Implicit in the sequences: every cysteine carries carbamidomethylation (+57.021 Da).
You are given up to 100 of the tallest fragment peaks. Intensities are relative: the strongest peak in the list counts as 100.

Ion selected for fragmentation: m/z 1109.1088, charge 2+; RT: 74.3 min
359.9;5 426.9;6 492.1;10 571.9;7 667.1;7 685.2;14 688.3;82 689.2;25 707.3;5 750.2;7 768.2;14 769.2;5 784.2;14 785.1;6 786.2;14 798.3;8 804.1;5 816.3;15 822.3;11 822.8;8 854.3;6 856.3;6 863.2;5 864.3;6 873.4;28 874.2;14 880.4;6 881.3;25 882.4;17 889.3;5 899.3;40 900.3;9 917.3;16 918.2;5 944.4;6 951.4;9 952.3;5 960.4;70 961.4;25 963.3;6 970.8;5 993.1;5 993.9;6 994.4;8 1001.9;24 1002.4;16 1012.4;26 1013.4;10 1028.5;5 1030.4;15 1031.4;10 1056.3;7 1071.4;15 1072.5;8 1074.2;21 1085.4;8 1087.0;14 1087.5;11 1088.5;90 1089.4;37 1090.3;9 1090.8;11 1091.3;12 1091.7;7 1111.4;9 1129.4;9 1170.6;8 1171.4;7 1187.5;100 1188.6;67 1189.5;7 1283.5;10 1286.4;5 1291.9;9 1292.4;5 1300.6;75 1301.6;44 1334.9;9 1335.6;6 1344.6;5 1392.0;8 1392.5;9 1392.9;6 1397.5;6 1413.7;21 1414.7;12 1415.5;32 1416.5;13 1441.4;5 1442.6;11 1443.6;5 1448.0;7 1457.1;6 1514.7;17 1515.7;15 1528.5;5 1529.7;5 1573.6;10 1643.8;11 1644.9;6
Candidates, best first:
1) TLTEEETLIVQSGKPVAVFR: firm
Monoisotopic mass: 2216.2052 Da; Explained intensity: 68%; Precursor neutral mass: 2216.203 Da
What each peak is: [(1187.5, "y11"), (1088.5, "y10"), (688.3, "y6"), (1300.6, "y12"), (960.4, "y9"), (1188.6, "y11+i"), (1301.6, "y12+i"), (899.3, "b8-18"), (1089.4, "y10+i"), (873.4, "y8"), (1012.4, "b9-18"), (689.2, "y6+i"), (961.4, "y9+i"), (1001.9, "y18^2"), (1413.7, "y13"), (1514.7, "y14"), (917.3, "b8"), (1002.4, "a9"), (1071.4, "y10-17"), (1030.4, "b9"), (816.3, "y7"), (1515.7, "y14+i"), (685.2, "b6-18"), (786.2, "b7-18"), (1414.7, "y13+i"), (1643.8, "y15"), (822.3, "y15^2"), (1013.4, "b9-18+i"), (1031.4, "b9+i"), (492.1, "y4"), (1129.4, "b10"), (900.3, "b8-18+i"), (951.4, "y17^2"), (1111.4, "b10-18"), (1072.5, "y10-17+i"), (798.3, "y7-18"), (1170.6, "y11-17"), (1644.9, "y15+i"), (1529.7, "b14"), (1344.6, "b12"), (707.3, "y13^2"), (889.3, "a8"), (804.1, "b7"), (918.2, "b8+i")]

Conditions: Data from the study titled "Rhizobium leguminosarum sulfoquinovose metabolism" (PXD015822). Taxon: Rhizobium cf. leguminosarum. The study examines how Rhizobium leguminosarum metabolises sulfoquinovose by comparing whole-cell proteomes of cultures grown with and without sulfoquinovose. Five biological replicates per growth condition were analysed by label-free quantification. Protease for the digest: trypsin. Instrument: LTQ Orbitrap Elite, CID. Fragments were measured at unit resolution, so match them within 0.5 m/z.